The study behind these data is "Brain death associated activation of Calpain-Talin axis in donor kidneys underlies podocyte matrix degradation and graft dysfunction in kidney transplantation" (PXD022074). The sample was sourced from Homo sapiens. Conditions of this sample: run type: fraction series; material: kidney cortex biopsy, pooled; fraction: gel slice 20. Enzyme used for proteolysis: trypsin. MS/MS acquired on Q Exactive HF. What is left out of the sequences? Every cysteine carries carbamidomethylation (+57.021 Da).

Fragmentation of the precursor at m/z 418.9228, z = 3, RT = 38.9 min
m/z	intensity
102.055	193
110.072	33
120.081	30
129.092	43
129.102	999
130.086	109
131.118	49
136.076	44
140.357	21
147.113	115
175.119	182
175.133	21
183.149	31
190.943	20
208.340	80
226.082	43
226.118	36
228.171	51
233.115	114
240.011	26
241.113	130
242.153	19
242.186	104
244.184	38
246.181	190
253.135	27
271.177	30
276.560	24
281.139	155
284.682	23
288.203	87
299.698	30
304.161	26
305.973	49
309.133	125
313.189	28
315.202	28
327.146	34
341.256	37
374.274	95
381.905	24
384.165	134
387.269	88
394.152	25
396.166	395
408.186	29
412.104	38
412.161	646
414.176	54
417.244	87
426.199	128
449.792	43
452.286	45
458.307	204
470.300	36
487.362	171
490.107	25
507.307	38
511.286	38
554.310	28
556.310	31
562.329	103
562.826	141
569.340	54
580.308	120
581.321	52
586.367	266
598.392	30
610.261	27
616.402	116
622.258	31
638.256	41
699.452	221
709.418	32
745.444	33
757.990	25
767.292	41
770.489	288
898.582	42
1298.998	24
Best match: IQDKAIQAVLR - 99%
Mods: none
Bonds covered: 9 of 10
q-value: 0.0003
From protein: Peroxisomal acyl-coenzyme A oxidase 1 (ACOX1, Q15067)
Location: 546-556
Species: Homo sapiens
Observed mass: 1253.747 Da
Assignments: 175.12 y1, 288.20 y2, 387.27 y3, 458.31 y4, 586.37 y5, 699.45 y6, 770.49 y7, 898.58 y8, 449.79 y8^2+, 507.31 y9^2+, 242.15 b2, 556.31 b5, 271.18 y2-17, 569.34 y5-17, 562.33 y10-18^2+, 562.83 y10-17^2+, 313.19 internal AIQ